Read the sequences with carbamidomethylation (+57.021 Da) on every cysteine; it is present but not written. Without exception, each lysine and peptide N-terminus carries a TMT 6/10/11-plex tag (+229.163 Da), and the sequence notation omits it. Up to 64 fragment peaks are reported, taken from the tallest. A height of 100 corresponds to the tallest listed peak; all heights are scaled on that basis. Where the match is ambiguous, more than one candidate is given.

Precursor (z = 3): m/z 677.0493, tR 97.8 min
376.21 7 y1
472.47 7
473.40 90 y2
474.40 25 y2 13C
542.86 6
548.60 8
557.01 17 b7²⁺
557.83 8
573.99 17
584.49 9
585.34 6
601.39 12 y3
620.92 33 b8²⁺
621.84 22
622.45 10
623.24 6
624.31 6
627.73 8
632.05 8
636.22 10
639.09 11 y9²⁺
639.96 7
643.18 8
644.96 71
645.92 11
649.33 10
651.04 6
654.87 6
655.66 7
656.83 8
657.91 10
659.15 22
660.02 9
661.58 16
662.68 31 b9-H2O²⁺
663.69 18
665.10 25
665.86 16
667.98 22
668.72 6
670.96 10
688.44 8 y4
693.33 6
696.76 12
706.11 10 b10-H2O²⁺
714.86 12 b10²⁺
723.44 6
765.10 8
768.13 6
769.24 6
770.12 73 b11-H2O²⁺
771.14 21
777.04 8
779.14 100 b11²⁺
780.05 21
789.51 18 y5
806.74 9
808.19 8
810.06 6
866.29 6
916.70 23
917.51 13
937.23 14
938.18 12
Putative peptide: LHLCYPVQTSQPK
Probability: 99%
Could also be: none
PTMs: only the fixed ones
Elemental formula: C86[13C]8H151N21[15N]2O24S
Theoretical neutral mass: 2028.1232 Da
Error: +1.4 ppm
Matched intensity: 43%
Bond coverage: 7 of 12
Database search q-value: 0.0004
Protein: Tumor necrosis factor receptor superfamily member 8 (TNFRSF8, P28908)
Measured neutral mass: 2028.126 Da
Order not fixed by the main ion series: L1-C4, Y5-V7

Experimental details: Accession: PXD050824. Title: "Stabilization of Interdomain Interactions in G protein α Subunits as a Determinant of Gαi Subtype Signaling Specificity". The sample under study is from Homo sapiens. Proteolysis was carried out with trypsin. Instrument used: Orbitrap Fusion. Fragmentation used: CID. Fragments were measured at unit resolution, so match them within 0.5 m/z.